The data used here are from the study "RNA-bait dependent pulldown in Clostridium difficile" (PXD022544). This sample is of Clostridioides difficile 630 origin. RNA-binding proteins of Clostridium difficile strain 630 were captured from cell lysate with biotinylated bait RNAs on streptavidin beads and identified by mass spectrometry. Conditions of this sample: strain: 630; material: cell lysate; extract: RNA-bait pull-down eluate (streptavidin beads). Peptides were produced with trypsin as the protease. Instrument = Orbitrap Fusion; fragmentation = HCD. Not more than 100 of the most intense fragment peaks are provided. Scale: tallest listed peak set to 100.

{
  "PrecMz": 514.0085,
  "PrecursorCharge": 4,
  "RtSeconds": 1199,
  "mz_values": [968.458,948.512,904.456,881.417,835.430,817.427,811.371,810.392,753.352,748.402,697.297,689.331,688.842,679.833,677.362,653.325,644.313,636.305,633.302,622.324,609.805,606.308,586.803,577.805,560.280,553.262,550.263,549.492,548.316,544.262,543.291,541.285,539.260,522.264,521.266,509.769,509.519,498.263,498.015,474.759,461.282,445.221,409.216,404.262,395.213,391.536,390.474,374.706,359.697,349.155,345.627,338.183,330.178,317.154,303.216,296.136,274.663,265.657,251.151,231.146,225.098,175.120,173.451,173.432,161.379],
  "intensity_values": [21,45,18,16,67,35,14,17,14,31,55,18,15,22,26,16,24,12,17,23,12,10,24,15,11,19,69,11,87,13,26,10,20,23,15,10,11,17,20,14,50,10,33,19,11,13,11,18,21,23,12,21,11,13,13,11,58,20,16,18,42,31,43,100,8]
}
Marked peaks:
- 175.120: y1 +R
- 303.216: y2 +K
- 404.262: y3 +T
- 461.282: y4 +G
- 231.146: y4²⁺
- 548.316: y5 +S
- 274.663: y5²⁺
- 677.362: y6 +E
- 748.402: y7 +A
- 374.706: y7²⁺
- 835.430: y8 +S
- 948.512: y9 +L
- 474.759: y9²⁺
- 543.291: y10²⁺ +H
- 586.803: y11²⁺ +S
- 391.536: y11³⁺
- 622.324: y12²⁺ +A
- 550.263: b4
- 697.297: b5 +M[Oxidation]
- 349.155: b5²⁺
- 810.392: b6 +I
- 881.417: b7 +A
- 968.458: b8 +S
- 553.262: b9²⁺ +H
- 609.805: b10²⁺ +L
- 653.325: b11²⁺ +S
- 688.842: b12²⁺ +A
- 753.352: b13²⁺ +E
- 265.657: y5-H2O²⁺
- 330.178: y6-H2O²⁺
- 817.427: y8-H2O
- 409.216: y8-H2O²⁺
- 577.805: y11-H2O²⁺
- 633.302: b5-CH4SO
- 904.456: b8-CH4SO
- 544.262: b9-H2O²⁺
- 644.313: b11-H2O²⁺
- 679.833: b12-H2O²⁺
- 225.098: int(SH)
- 251.151: int(HL)
- 296.136: int(ASH)
- 338.183: int(SHL)
Interpretation: TREYM[Oxidation]IASHLSAESGTKR (99%)
Mods: oxidation on M5; Formula: C85H141N27O30S; Share of listed intensity explained: 73%; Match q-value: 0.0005; Protein's organism: Clostridioides difficile; Precursor neutral mass: 2052.005 Da; Order taken from the database: T1-Y4